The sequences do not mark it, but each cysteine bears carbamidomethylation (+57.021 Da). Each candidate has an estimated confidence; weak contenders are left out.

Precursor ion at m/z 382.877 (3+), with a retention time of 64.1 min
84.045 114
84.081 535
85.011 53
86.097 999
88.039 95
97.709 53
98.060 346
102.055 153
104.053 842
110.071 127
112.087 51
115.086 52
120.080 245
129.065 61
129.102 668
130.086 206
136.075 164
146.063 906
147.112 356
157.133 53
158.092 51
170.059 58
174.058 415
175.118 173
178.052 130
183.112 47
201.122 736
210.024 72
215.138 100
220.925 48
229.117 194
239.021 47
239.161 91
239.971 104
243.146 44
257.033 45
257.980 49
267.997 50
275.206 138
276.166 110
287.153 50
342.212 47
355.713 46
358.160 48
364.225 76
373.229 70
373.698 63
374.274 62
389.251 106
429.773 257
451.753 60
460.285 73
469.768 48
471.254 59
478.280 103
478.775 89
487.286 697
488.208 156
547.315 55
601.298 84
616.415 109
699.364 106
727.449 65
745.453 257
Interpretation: (ac)-MDLENKVKK
Confidence: high, 99%
Modifications: acetylation on the N-terminus; Monoisotopic mass: 1145.6114 Da; Intensity explained: 72%; Protein: Testin (TES, Q9UGI8); Position in protein: 1-9; Order taken from the database: N5-K6
Peak labels: imm(E-H2O) 84.045, imm(K-NH3) 84.081, imm(L/I) 86.097, imm(D) 88.039, imm(E) 102.055, imm(M) 104.053, y1-H2O 129.102, y1-NH3 130.086, a1 146.063, y1 147.112, b1 174.058, DL-CO internal 201.122, DL internal 229.117, NK internal 243.146, y2 275.206, NKV internal 342.212, DLE internal 358.160, y6-H2O²⁺ 364.225, y6²⁺ 373.229, y3 374.274, y7²⁺ 429.773, ENKV internal 471.254, y8-H2O²⁺ 478.280, y8-NH3²⁺ 478.775, y8²⁺ 487.286, y5 616.415, y6-H2O 727.449, y6 745.453

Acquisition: The study covers Homo sapiens and Mus musculus. The sample was digested using trypsin. Acquired on Q Exactive.